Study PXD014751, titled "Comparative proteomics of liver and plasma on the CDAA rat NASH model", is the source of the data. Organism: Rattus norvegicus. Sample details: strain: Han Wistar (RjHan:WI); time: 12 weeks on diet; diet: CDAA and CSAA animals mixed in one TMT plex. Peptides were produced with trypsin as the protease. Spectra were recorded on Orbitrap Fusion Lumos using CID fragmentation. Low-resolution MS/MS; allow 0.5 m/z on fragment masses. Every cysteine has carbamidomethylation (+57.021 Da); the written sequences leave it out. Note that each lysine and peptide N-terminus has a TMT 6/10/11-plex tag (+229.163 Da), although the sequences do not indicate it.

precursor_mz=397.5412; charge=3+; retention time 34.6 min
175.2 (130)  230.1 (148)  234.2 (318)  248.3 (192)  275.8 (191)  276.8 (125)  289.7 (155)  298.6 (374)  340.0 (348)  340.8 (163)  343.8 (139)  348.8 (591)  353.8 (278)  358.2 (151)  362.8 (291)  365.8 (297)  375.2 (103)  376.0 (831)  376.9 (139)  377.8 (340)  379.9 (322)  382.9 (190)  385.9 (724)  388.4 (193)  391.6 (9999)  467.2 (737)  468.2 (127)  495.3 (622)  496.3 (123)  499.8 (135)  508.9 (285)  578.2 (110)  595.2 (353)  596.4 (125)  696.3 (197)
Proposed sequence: QHTQYER
Estimated probability: 0.95
Not ruled out: nothing close
Chemical formula: C48[13C]4H80N15[15N]O16 | Calculated mass: 1189.6043 Da | Error: -2.1 ppm | Matched intensity: 71% | Neutral mass: 1189.602 Da | Termini: one end was not made by the enzyme | Order not fixed by the main ion series: Q1-H2, Y5-E6
Marked peaks: 234.2 = y3^2; 348.8 = y5^2; 353.8 = b4-18^2; 362.8 = b4^2; 391.6 = parent-18^3; 467.2 = y3; 468.2 = y3+i; 495.3 = b2; 496.3 = b2+i; 508.9 = b6^2; 595.2 = y4; 696.3 = y5